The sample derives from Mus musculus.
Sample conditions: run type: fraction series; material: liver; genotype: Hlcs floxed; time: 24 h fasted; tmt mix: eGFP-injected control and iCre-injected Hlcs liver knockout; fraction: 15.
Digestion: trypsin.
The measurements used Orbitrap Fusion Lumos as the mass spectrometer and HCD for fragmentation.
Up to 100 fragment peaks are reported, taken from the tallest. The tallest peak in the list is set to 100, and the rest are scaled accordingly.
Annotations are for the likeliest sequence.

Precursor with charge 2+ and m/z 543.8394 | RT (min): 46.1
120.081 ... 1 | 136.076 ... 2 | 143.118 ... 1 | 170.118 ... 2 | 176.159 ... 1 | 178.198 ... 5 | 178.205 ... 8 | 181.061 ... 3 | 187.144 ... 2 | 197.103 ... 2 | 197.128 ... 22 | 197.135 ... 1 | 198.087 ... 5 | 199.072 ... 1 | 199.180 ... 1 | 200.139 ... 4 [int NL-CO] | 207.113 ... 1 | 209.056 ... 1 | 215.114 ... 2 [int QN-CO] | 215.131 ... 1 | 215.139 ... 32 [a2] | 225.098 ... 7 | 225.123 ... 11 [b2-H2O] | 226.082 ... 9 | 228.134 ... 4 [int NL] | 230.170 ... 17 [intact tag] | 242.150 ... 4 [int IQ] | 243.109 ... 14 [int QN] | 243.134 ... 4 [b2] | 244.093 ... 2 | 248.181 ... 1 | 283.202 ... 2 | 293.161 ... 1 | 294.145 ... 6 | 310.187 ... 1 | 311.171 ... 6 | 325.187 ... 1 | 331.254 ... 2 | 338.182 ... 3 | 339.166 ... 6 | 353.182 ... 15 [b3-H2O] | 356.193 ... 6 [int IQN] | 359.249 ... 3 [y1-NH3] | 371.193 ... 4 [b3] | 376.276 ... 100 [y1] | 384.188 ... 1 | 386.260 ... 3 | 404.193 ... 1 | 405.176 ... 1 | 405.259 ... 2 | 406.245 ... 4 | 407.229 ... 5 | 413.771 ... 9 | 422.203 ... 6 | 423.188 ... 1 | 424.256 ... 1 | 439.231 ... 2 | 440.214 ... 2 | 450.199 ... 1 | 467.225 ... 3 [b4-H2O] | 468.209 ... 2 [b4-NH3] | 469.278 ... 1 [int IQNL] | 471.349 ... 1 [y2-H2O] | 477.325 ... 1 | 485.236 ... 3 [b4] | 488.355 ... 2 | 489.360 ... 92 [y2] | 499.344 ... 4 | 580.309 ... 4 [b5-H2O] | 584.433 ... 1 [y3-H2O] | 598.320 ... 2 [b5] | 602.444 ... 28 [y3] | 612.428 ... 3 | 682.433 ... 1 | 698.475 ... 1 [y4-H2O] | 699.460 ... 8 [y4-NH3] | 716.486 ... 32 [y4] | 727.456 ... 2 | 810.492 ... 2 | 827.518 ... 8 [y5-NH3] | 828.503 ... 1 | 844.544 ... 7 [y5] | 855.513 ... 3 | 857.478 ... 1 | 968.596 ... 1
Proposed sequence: EIQNLIK[TMT6plex]
Chance of being right: 98%
Mods: a TMT 6/10/11-plex tag on K7 | Chemical formula: C46[13C]4H88N11[15N]O14 | Precursor mass error: -0.5 ppm | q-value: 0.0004 | Taxon: Mus musculus